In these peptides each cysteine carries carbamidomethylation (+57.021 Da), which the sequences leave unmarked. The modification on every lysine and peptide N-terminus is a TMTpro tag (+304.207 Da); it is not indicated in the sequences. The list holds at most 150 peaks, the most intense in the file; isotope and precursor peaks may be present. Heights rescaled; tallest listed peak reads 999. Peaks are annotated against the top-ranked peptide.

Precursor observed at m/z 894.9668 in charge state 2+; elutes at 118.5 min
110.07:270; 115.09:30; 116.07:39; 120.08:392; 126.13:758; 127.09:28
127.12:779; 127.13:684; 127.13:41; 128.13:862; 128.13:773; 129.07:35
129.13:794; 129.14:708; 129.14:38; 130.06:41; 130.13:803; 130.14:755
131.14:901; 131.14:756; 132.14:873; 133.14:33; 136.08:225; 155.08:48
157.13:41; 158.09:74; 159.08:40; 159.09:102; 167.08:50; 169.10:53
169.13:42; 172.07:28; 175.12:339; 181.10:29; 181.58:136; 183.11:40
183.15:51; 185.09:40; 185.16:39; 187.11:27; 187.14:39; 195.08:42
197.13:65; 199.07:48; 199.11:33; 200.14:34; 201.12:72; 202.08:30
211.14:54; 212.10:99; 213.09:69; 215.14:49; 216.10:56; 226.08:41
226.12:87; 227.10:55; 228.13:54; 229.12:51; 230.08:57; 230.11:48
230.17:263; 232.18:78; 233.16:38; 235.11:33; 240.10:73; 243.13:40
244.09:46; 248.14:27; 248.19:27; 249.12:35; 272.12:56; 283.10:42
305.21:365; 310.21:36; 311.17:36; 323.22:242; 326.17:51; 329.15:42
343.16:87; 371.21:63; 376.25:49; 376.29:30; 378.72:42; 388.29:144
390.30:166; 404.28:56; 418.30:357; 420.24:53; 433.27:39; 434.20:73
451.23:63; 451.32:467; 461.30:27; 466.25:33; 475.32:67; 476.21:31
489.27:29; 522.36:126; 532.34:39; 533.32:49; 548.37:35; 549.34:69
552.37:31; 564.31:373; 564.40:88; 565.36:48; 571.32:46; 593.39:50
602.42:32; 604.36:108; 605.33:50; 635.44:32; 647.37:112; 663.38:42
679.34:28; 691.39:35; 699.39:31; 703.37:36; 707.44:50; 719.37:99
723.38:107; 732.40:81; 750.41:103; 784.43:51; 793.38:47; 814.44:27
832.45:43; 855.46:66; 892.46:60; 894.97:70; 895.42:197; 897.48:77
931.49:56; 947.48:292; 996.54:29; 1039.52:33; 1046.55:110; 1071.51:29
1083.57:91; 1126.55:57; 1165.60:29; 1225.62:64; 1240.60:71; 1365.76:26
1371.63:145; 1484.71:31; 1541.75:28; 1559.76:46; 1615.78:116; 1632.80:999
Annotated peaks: 175.12 [y1 +R] | 451.23 [y3 +FE] | 564.31 [y4 +I] | 679.34 [y5 +D] | 793.38 [y6 +N] | 1039.52 [y8 +FV] | 1126.55 [y9 +S] | 1240.60 [y10 +N] | 1371.63 [y11 +M] | 418.30 [b1 +I] | 549.34 [b2 +M] | 663.38 [b3 +N] | 750.41 [b4 +S] | 897.48 [b5 +F] | 996.54 [b6 +V] | 1225.62 [b8 +ND] | 158.09 [y1-NH3] | 434.20 [y3-NH3] | 732.40 [b4-H2O] | 390.30 [a1] | 894.97 [p^2] | 329.15 [internal VND] | 343.16 [internal NDI] | 476.21 [internal FVND] | 120.08 [immonium F] | 305.21 [whole tag] | 126.13 [tag reporter] | 127.12 [tag reporter] | 127.13 [tag reporter] | 127.13 [tag reporter] | 128.13 [tag reporter] | 128.13 [tag reporter] | 129.13 [tag reporter] | 129.14 [tag reporter] | 129.14 [tag reporter] | 130.13 [tag reporter] | 130.14 [tag reporter] | 131.14 [tag reporter] | 131.14 [tag reporter] | 132.14 [tag reporter] | 133.14 [tag reporter]
Proposed peptide: IMNSFVNDIFER
Posterior probability: 0.99
Other possibilities: none
Modified residues: only the fixed ones; Formula: C74[13C]7H126N18[15N]2O23S; Theoretical neutral mass: 1787.9201 Da; Precursor error: -0.6 ppm; Share of listed intensity explained: 61%; Backbone bonds with an ion: 10 of 11; Termini: one end was not made by the enzyme

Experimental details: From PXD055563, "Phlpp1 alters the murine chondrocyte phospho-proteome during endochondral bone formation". The sample analysed here came from Mus musculus. Conditions of this sample: material: chondrocytes; extract: total protein (unenriched); fraction: 01. Cleavage enzyme: trypsin. Analysis was carried out on Orbitrap Fusion Lumos.